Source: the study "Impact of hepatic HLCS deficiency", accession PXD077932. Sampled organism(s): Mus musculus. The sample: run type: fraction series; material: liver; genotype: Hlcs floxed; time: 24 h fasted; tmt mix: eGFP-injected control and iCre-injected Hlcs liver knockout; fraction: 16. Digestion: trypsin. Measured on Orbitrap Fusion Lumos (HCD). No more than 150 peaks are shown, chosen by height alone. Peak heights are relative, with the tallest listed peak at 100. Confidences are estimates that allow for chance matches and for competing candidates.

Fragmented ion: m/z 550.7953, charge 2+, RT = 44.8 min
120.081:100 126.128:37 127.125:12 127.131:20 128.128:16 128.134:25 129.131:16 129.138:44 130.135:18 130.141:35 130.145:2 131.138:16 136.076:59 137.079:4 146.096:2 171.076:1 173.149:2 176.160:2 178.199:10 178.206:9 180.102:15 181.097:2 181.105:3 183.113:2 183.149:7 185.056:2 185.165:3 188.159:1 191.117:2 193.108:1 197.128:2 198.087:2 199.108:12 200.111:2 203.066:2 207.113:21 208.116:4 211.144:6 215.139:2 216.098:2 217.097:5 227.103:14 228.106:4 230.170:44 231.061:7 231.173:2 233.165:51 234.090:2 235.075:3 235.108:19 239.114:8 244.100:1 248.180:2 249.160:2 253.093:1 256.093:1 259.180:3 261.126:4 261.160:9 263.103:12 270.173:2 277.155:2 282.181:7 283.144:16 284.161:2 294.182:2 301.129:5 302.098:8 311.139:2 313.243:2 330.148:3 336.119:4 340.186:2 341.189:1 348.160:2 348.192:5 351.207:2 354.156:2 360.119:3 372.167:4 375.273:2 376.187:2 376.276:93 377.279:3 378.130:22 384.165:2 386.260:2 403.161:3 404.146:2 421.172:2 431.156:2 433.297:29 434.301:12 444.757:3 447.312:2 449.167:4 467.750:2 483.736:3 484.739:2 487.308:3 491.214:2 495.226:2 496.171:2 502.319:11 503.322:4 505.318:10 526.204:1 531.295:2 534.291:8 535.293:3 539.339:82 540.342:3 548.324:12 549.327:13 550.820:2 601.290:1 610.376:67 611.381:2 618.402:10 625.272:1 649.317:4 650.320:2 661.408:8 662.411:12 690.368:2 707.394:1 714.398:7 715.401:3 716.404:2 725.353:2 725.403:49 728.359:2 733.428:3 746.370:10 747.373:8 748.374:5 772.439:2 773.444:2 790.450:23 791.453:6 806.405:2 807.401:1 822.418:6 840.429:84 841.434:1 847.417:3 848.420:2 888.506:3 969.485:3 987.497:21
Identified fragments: 120.081 (imm(F)), 376.276 (y1), 840.429 (y5), 539.339 (y2), 610.376 (y3), 136.076 (imm(Y)), 233.165 (a2), 725.403 (y4), 230.170 (intact tag), 129.138 (reporter), 126.128 (reporter), 130.141 (reporter), 128.134 (reporter), 378.130 (int FDD), 207.113 (int AY-28), 987.497 (y6), 127.131 (reporter), 235.108 (int AY), 130.135 (reporter), 128.128 (reporter), 131.138 (reporter), 129.131 (reporter), 127.125 (reporter), 263.103 (int FD), 261.160 (b2), 302.098 (int DDA), 231.061 (int DD), 822.418 (y5-18), 348.192 (a3), 449.167 (int FDDA), 137.079 (imm(Y) isotope), 208.116 (int AY-28 isotope), 377.279 (y1 isotope), 969.485 (y6-18), 540.342 (y2 isotope), 203.066 (int DD-28), 611.381 (y3 isotope), 491.214 (b4), 376.187 (b3), 231.173 (intact tag isotope), 130.145 (reporter), 707.394 (y4-18), 841.434 (y5 isotope)
Sequence: IFDDAYK(tmt)
Confidence: almost certain
Also possible: none close
Modified residues: a TMT 6/10/11-plex tag on K7
Chemical formula: C49[13C]4H78N9[15N]O15
Calculated monoisotopic mass: 1099.5753 Da
Bonds covered: 6 of 6
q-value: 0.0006
From protein: Vesicle-fusing ATPase (Nsf, P46460)
Residues: 588-594
Taxon: Mus musculus
Observed mass: 1099.576 Da
Order not fixed by the main ion series: none